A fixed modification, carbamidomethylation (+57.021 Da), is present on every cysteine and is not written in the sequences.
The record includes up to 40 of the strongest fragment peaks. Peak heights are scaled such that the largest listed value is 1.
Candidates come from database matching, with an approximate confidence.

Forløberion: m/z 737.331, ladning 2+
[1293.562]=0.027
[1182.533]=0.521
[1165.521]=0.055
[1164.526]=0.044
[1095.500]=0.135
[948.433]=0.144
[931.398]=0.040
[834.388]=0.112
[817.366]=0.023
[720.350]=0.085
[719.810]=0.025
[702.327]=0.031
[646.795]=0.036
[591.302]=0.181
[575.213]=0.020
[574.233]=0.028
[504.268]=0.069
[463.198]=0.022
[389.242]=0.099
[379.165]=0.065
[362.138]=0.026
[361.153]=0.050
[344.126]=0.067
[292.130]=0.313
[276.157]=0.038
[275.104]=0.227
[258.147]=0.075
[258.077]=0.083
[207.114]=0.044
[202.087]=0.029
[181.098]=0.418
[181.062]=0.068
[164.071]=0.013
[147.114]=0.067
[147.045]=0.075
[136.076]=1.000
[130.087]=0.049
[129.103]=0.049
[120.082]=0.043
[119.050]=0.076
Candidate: YQSFNNQ[Deamidated]SDLEK
Estimated probability: 95%
Mods: deamidation on Q7 | Calculated mass: 1472.6420 Da | Matched intensity: 79% | Bonds covered: 10 of 11 | Residues whose order the peaks leave open: Y1-Q2
What each peak is: [(120.082, "Imm-F"), (129.103, "y1-H2O"), (130.087, "y1-NH3"), (136.076, "Imm-Y"), (147.114, "y1"), (258.147, "y2-H2O"), (275.104, "b2-NH3"), (276.157, "y2"), (292.130, "b2"), (361.153, "b3-H2O"), (362.138, "b3-NH3"), (379.165, "b3"), (389.242, "y3"), (463.198, "SFNN internal"), (504.268, "y4"), (591.302, "y5"), (646.795, "y11-H2O++"), (702.327, "y6-H2O"), (720.350, "y6"), (817.366, "y7-NH3"), (834.388, "y7"), (931.398, "y8-NH3"), (948.433, "y8"), (1095.500, "y9"), (1164.526, "y10-H2O"), (1165.521, "y10-H2O isotope"), (1182.533, "y10"), (1293.562, "y11-NH3")]

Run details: The material is from Homo sapiens. The enzyme used for digestion was trypsin. Frag. method: HCD.